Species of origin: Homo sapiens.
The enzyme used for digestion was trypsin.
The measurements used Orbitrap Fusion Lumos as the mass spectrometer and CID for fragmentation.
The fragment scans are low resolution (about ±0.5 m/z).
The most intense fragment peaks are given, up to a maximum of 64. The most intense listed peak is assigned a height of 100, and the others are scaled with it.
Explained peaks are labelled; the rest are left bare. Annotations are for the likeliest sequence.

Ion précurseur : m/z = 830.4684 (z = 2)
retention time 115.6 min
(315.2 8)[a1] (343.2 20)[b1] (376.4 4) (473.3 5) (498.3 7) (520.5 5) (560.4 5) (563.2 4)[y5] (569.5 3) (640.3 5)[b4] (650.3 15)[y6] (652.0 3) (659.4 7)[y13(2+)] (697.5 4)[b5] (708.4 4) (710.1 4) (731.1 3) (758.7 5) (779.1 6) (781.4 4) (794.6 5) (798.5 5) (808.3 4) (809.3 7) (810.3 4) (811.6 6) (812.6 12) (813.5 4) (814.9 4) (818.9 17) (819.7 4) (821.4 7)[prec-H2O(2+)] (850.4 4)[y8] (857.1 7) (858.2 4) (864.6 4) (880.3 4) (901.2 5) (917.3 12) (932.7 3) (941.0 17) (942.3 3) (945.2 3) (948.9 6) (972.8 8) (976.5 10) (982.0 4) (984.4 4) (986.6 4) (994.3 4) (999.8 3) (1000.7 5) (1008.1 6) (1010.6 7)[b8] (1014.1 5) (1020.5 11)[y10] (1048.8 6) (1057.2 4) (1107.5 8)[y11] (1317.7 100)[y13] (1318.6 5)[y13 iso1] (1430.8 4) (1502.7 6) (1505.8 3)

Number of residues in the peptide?
It has 14 residues.

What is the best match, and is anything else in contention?
- [+229.1629]-LPLSGLAESVGMTR	99%

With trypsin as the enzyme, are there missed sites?
The peptide contains none.

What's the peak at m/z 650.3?
m/z 650.3 = y6; the last 6 residues (SVGMTR), charge 1+.